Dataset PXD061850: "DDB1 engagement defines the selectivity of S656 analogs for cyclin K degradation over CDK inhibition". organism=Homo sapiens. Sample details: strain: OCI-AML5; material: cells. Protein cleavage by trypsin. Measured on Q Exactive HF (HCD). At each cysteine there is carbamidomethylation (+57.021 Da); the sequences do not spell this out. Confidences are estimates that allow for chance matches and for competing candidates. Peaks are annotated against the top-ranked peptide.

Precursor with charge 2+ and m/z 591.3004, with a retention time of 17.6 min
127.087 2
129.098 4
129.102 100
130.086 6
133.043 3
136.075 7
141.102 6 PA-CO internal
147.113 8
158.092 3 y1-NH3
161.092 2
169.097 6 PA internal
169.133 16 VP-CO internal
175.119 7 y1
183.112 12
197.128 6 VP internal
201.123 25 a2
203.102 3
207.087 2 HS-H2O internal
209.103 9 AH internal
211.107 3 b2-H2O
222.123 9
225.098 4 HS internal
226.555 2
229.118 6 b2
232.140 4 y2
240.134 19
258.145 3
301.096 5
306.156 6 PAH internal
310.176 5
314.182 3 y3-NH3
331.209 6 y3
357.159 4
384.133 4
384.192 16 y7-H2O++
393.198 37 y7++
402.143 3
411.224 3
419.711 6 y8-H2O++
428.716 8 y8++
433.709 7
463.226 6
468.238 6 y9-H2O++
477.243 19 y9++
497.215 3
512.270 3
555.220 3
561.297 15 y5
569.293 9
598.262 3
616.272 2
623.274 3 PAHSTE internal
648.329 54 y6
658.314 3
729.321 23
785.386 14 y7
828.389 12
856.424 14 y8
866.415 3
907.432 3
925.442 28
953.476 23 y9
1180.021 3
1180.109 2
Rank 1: EVPAHSTEVGR
Confidence in the match: 99%
PTMs: none | Matched intensity: 51% | From protein: Leucine-rich repeat flightless-interacting protein 1 (LRRFIP1, Q32MZ4) | Protein positions: 486-496 | Species: Homo sapiens